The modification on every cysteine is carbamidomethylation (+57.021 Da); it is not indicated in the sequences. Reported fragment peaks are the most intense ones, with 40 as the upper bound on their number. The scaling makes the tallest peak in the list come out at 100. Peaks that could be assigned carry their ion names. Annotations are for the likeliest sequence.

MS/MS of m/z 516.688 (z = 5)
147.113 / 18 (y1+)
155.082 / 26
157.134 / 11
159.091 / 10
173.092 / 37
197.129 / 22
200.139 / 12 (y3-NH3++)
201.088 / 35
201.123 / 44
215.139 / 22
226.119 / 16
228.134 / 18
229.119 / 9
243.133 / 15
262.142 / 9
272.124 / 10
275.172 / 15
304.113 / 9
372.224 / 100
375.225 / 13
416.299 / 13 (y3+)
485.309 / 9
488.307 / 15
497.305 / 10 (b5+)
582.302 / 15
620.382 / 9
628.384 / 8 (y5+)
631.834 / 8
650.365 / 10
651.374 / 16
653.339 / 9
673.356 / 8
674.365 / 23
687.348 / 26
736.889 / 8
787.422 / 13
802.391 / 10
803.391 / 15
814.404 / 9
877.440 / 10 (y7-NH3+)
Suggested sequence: GVINIIPGSGGVVGQHLSEHPDIRK
ID confidence: 60%
Other possibilities: none
Precursor neutral mass: 2578.404 Da

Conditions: Taxonomy: Bos taurus. The study asks how an enhanced plane of nutrition in early life affects the anterior pituitary proteome of heifer calves. Calves were fed a high or moderate plane of nutrition from 3 to 21 weeks of age. Anterior pituitary tissue was then harvested for label-free proteomics. Conditions of this sample: material: anterior pituitary; time: 21 weeks of age. Proteolysis was carried out with trypsin. Fragmentation was carried out by HCD, with Q Exactive HF as the instrument.